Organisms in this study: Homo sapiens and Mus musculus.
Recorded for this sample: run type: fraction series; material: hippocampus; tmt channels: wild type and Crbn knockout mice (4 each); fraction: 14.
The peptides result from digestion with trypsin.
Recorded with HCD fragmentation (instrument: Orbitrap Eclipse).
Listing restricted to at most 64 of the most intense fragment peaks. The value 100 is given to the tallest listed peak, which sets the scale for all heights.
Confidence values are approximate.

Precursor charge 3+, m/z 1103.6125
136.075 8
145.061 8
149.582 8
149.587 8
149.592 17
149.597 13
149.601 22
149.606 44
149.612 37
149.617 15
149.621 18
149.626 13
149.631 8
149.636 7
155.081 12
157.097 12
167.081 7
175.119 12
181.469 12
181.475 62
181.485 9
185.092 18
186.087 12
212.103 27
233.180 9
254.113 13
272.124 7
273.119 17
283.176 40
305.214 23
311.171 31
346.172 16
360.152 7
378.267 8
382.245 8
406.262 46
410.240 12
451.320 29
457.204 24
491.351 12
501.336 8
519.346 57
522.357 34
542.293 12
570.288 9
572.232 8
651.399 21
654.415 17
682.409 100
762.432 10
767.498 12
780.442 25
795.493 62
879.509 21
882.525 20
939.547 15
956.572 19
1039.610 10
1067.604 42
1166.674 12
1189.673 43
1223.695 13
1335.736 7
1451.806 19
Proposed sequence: (tmtpro)-TIYISGQVGLDPSSGQLVPGGVVEEAK(tmtpro) (0.99)
Mods: a TMTpro tag on the N-terminus and a TMTpro tag on K27 | Monoisotopic mass: 3307.8161 Da | Mass error: -0.1 ppm | Explained intensity: 67% | Bond coverage: 16 of 26 | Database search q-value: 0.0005 | From protein: 2-iminobutanoate/2-iminopropanoate deaminase (Rida, P52760) | Location: 30-56 | Protein's organism: Mus musculus | Precursor neutral mass: 3307.816 Da
Annotated peaks: b3 682.41, b4 795.49, b2 519.35, b1 406.26, y9 1189.67, b7 1067.60, y2 522.36, internal-VPGG 311.17, y1 451.32, internal-PGG 212.10, y4 780.44, internal-PSSGQ 457.20, cleaved tag 305.21, y3 651.40, y5 879.51, b5 882.53, b11 1451.81, internal-PS 185.09, a3 654.42, internal-SGQ 273.12, b6 939.55, internal-PSS-H2O 254.11, b9 1223.70, a4 767.50, b8 1166.67, internal-PGGVV 410.24, internal-GQ 186.09, internal-VG 157.10, a2 491.35, internal-PG 155.08, a7 1039.61, y4-H2O 762.43, internal-PSSGQL 570.29, internal-SG 145.06, Y immonium 136.08, b2-H2O 501.34, a1 378.27, internal-PS-H2O 167.08, internal-SSGQ 360.15, internal-PSS 272.12